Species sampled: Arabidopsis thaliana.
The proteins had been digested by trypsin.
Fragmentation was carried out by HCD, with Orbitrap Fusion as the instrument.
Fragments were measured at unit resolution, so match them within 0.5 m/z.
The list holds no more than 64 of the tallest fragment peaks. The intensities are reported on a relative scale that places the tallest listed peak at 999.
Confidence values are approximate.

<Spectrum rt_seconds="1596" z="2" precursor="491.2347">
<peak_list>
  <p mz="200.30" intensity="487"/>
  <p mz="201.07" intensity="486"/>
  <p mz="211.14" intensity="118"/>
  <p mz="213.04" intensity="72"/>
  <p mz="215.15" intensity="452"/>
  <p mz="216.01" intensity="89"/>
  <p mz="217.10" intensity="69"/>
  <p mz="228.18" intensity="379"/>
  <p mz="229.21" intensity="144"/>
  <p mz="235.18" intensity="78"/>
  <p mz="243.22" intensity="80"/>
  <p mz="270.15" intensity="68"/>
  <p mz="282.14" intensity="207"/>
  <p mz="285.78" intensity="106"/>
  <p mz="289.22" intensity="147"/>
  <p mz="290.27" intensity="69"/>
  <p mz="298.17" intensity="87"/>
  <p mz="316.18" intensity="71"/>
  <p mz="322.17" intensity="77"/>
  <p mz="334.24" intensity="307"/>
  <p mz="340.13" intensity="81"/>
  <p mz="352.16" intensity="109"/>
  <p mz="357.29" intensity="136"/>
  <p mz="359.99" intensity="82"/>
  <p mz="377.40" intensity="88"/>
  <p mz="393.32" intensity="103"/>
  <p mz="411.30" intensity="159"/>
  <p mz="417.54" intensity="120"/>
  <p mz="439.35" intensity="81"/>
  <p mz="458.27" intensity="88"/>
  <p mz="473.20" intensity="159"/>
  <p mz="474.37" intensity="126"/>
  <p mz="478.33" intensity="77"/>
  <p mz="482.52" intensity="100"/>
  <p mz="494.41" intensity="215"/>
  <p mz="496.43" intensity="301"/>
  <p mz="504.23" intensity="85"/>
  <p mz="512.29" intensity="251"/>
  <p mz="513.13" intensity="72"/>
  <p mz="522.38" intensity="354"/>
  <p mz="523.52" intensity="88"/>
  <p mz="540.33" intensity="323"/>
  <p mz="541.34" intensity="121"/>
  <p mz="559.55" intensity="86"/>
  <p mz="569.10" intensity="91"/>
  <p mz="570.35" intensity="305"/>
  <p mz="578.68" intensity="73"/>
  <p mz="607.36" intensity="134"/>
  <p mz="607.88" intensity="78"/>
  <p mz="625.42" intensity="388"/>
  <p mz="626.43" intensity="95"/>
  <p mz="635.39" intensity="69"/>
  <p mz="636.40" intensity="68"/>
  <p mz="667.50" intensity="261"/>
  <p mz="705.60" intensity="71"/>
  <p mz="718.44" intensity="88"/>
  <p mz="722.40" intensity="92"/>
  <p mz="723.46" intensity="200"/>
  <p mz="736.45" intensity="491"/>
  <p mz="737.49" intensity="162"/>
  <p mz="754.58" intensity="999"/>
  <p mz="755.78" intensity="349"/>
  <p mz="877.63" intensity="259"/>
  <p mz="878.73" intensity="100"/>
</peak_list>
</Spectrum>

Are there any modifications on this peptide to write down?
No reportable modification.

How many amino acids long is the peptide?
Its length is 9 residues.

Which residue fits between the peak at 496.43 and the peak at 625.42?
They sit 128.99 apart, and that matches glutamate (E) (residue mass 129.04).

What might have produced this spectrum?
NLEEGSHPV
Match probability: 99%
Also possible: none in contention

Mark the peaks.
215.15 y2, 352.16 y3, 439.35 y4, 496.43 y5, 625.42 y6, 754.58 y7, 228.18 b2, 357.29 b3, 334.24 y3-H2O, 478.33 y5-H2O, 607.36 y6-H2O, 211.14 b2-NH3, 340.13 b3-NH3, 200.30 a2, 482.52 precursor-H2O^2, 626.43 y6 M+1, 755.78 y7 M+1

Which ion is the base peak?
m/z 754.58 is assigned as y7, that is, the last 7 residues (EEGSHPV), charge 1+.